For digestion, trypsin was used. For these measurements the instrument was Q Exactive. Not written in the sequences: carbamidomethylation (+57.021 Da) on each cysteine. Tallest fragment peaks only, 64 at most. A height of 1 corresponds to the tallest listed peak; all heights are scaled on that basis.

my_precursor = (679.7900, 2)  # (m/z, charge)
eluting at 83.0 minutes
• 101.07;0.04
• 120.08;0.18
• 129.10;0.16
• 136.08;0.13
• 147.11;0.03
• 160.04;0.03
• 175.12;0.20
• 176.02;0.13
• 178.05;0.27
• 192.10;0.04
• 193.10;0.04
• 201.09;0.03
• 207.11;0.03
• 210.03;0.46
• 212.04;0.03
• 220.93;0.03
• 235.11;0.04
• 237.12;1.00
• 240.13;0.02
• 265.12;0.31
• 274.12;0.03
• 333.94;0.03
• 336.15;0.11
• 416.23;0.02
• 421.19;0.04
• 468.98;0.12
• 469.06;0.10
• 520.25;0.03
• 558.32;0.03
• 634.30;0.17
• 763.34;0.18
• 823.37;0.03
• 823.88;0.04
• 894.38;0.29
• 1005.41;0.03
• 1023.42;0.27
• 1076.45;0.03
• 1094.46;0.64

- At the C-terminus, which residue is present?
  Arginine, i.e. R.

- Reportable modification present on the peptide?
  No, there is none to report.

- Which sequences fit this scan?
  TYAEMENVMDR [99%]

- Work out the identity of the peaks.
  immonium Y	136.08
y(1)	175.12
AE internal	201.09
YA-CO internal	207.11
YA internal	235.11
a(2)	237.12
b(2)	265.12
b(3)	336.15
y(3)	421.19
y(4)	520.25
y(5)	634.30
y(6)	763.34
y(7)	894.38
y(8)-H2O	1005.41
y(8)	1023.42
y(9)-H2O	1076.45
y(9)	1094.46

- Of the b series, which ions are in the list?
  b2 and b3.

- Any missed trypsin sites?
  The peptide contains none.

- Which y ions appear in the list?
  y1, y3, y4, y5, y6, y7, y8 and y9.

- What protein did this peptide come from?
  GrpE protein homolog 2, mitochondrial (Mge2, Q8LB47), residues 172 to 182 (not unique: other genes encoding it, 2).